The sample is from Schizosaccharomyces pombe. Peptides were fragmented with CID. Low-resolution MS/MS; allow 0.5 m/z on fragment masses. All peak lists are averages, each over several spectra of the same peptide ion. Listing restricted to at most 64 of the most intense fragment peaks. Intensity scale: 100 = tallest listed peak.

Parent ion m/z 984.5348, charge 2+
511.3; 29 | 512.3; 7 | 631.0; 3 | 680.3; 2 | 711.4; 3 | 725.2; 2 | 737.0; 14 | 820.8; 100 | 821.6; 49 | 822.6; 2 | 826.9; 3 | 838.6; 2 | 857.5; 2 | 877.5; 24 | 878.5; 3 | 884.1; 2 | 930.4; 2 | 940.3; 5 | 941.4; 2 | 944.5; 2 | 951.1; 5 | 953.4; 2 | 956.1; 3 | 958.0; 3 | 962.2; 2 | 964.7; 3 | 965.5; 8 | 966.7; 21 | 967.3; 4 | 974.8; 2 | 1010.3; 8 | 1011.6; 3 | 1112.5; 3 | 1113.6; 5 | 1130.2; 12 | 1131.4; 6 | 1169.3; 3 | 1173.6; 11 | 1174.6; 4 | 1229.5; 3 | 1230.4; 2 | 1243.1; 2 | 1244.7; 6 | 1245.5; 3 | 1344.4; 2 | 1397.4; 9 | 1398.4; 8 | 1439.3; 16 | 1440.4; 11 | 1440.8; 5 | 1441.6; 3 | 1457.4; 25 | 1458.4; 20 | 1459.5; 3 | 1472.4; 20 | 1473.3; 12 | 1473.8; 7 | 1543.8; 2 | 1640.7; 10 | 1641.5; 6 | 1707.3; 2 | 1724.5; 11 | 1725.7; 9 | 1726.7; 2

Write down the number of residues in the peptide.
A total of 19 residues.

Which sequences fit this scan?
#1 ITIPAPMAYGNQSIPGIPK [99%]

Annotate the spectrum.
y5 511.3, y5 isotope 512.3, y7 711.4, y14^2+ 737.0, y16^2+ 820.8, y17^2+ 877.5, a9 930.4, b9-18 940.3, b9-18 isotope 941.4, y9 953.4, y10 1010.3, b11-17 1112.5, y11 1173.6, y11 isotope 1174.6, a12 1229.5, b13 1344.4, b14 1457.4, b14 isotope 1458.4, y14 1472.4, y14 isotope 1473.3, y15 1543.8, y16 1640.7, y16 isotope 1641.5, b17 1724.5, b17 isotope 1725.7

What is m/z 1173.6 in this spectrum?
Peak m/z 1173.6 -> y11: the last 11 residues (YGNQSIPGIPK), charge 1+.

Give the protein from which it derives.
FK506-binding protein 39 kDa (fkbp39, O74191), residues 329 to 347.